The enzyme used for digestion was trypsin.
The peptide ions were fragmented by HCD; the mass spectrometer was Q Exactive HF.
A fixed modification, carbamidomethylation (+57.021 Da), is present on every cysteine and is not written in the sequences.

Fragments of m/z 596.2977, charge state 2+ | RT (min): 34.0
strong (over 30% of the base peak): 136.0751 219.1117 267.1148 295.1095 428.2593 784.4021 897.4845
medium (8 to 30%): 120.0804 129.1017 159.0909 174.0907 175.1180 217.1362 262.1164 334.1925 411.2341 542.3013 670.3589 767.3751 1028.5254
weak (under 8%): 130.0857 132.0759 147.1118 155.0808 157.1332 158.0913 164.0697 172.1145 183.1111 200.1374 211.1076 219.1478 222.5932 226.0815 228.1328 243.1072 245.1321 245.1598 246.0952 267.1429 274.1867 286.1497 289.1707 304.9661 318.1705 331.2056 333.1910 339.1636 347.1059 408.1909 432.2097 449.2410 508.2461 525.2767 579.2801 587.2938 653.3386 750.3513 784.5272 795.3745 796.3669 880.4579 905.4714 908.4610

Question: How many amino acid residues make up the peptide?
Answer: 10 residues in total.

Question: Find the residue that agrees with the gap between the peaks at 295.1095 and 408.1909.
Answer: Gap: 113.0814 | Match: leucine or isoleucine (L/I) | Residue mass: 113.0841

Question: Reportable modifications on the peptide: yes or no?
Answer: No, none.

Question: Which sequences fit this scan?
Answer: {"YMINQNPGVR": "confident"}

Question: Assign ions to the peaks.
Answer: {"136.08": "imm(Y)", "155.08": "internal PG", "158.09": "y(1)-NH3", "175.12": "y(1)", "200.14": "internal IN-CO", "217.14": "internal MI-CO", "228.13": "internal IN", "243.11": "internal NQ", "245.13": "internal MI", "267.11": "a(2)", "274.19": "y(2)", "295.11": "b(2)", "331.21": "y(3)", "408.19": "b(3)", "411.23": "y(4)-NH3", "428.26": "y(4)", "525.28": "y(5)-NH3", "542.30": "y(5)", "587.29": "precursor-H2O 2+", "653.34": "y(6)-NH3", "670.36": "y(6)", "767.38": "y(7)-NH3", "784.40": "y(7)", "880.46": "y(8)-NH3", "897.48": "y(8)", "1028.53": "y(9)"}